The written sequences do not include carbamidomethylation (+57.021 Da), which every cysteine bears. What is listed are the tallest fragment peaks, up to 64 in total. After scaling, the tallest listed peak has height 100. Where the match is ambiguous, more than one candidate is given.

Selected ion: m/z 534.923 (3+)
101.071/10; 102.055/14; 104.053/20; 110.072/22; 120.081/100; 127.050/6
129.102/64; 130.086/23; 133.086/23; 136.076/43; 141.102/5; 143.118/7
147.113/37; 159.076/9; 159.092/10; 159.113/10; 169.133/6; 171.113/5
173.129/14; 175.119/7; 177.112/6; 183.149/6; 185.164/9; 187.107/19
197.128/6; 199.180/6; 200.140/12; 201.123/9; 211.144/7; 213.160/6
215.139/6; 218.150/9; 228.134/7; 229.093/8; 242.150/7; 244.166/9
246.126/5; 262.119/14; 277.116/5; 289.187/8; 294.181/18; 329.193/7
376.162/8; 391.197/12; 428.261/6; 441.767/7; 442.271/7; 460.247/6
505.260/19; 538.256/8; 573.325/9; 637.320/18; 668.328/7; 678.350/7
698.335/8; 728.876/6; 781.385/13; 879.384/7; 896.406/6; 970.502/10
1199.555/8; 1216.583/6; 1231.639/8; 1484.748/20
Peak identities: y1+ +K = 147.113 | y2+ +A = 218.150 | y3+ +A = 289.187 | y5+ +SE = 505.260 | y6+ +Y = 668.328 | y9+ +GGN = 896.406 | b2+ +FN = 262.119 | b3+ +N = 376.162 | y1-H2O+ = 129.102 | y1-NH3+ = 130.086 | y2-H2O+ = 200.140 | y2-NH3+ = 201.123 | y9-NH3+ = 879.384 | int. GGN = 229.093 | Imm-E = 102.055 | Imm-F = 120.081 | Imm-Y = 136.076
Putative peptide: FNNLFAGGNYSEAAK
Probability correct: 99%
PTMs: none
Calculated monoisotopic mass: 1601.7474 Da
Intensity explained: 47%
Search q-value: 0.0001
From protein: Clathrin heavy chain (cltcb, A0A8M2B3R2)
Protein's organism: Danio rerio
Precursor neutral mass: 1601.747 Da
Residues the ladder does not order: F1-N2, L4-A6, G7-N9, S11-E12

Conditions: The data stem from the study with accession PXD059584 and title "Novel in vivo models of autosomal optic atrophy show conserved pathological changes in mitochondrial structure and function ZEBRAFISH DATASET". The sample under study is from Danio rerio. The study tests how loss of Opa1, the gene behind autosomal optic atrophy, affects mitochondrial proteins in vivo, using zebrafish opa1 crispant larvae. Heads of opa1 crispant and buffer-injected control larvae at about 123 hours post fertilisation were compared by label-free proteomics. Recorded for this sample: material: larval heads. Enzyme: trypsin. Mass spectrometer: Q Exactive. Where isotope peaks gave a fragment's charge, it was converted to its singly charged m/z.